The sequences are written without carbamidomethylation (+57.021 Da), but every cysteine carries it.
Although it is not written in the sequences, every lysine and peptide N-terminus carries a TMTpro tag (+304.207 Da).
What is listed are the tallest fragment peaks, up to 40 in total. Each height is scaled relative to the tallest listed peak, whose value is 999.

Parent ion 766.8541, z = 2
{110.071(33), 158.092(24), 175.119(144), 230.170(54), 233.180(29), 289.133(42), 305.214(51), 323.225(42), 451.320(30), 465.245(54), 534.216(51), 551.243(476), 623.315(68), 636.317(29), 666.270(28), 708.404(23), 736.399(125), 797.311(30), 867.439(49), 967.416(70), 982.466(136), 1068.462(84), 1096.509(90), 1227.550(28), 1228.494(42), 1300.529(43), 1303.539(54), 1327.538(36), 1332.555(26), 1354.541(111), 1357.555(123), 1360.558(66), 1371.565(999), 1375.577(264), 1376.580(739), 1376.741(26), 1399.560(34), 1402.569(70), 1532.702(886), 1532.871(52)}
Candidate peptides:
  CTGLMDNMMR, almost certain, 99%
Mods: only the fixed ones | Elemental formula: C54[13C]7H106N16[15N]2O19S4 | Monoisotopic mass: 1531.6940 Da | Precursor mass error: -0.2 ppm | Bonds covered: 9 of 9 | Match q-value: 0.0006 | Taxon: Rattus norvegicus | Measured neutral mass: 1531.694 Da | Cleavage: one end was not made by the enzyme
Fragment assignments:
158.092	y1-NH3
175.119	y1
289.133	y2-NH3
305.214	tag ion
465.245	b1
534.216	y4-NH3
551.243	y4
623.315	b3
666.270	y5
708.404	a4
736.399	b4
797.311	y6
867.439	b5
967.416	y8
982.466	b6
1068.462	y9
1096.509	b7
1227.550	b8
1532.702	prec

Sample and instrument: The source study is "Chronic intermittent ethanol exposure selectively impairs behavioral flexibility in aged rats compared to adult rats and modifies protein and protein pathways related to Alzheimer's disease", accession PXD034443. The biological source of the sample is Rattus norvegicus. The sample was digested using trypsin. Measured on Q Exactive HF.